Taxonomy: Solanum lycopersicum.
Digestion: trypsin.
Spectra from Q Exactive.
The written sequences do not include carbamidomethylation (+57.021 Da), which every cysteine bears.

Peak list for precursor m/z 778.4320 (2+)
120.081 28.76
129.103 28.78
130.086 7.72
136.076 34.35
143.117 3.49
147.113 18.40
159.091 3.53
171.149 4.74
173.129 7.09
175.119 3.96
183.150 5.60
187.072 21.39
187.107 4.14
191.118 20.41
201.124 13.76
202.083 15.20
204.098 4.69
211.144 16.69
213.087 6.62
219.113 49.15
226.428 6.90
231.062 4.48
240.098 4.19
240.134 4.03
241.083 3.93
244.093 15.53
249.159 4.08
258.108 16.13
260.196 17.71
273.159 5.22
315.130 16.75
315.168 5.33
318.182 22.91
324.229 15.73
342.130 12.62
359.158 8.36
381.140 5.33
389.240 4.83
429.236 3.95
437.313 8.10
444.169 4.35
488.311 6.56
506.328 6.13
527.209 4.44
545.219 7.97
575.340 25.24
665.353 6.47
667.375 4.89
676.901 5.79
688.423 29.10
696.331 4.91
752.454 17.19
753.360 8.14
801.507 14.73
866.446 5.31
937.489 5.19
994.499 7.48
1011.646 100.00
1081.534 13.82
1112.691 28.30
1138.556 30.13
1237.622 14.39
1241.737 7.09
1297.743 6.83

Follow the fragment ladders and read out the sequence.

Given a precursor m/z of 778.4320 and a charge of 2+, the neutral mass equals 1554.849 Da.

We read the y series from the C-terminus, starting from water plus a proton (19.018):
y1 147.113: +128.095 = K
y2 260.196: +113.083 = L/I
y3 389.240: +129.044 = E
y4 488.311: +99.071 = V
y5 575.340: +87.029 = S
y6 688.423: +113.083 = L/I
y7 801.507: +113.084 = L/I
y9 1011.646: +210.139 = tentatively L/I + P, order unknown
y10 1112.691: +101.045 = T
y11 1241.737: +129.046 = E
Delta (MH+ - last y): 314.12 = tentatively Q + W, order unknown

b series, read from the N-terminus, beginning at a proton (1.007):
b? 187.072: +186.065 = tentatively W, or A + D, or E + G, order unknown
b? 315.130: +128.058 = Q
b? 444.169: +129.039 = E
b? 545.219: +101.050 = T

The steps fix {186.065}QET{210.139}LLSVELK, where a mass stands for residues that they leave open. Read L as L or I.

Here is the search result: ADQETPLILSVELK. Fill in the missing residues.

The gap of 186.065 is AD, calculated 186.064.
The gap of 210.139 is PL, calculated 210.137.
Calculated mass 1554.850 Da; observed 1554.849 Da.

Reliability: almost certain
Assignments: 129.103 [y(1)-H2O] | 130.086 [y(1)-NH3] | 147.113 [y(1)] | 187.072 [b(2)] | 260.196 [y(2)] | 315.130 [b(3)] | 324.229 [int PLI] | 359.158 [int QET] | 389.240 [y(3)] | 429.236 [int LSVE] | 437.313 [int PLIL] | 444.169 [b(4)] | 488.311 [y(4)] | 506.328 [y(9)++] | 527.209 [b(5)-H2O] | 545.219 [b(5)] | 575.340 [y(5)] | 688.423 [y(6)] | 801.507 [y(7)] | 1011.646 [y(9)] | 1112.691 [y(10)] | 1241.737 [y(11)]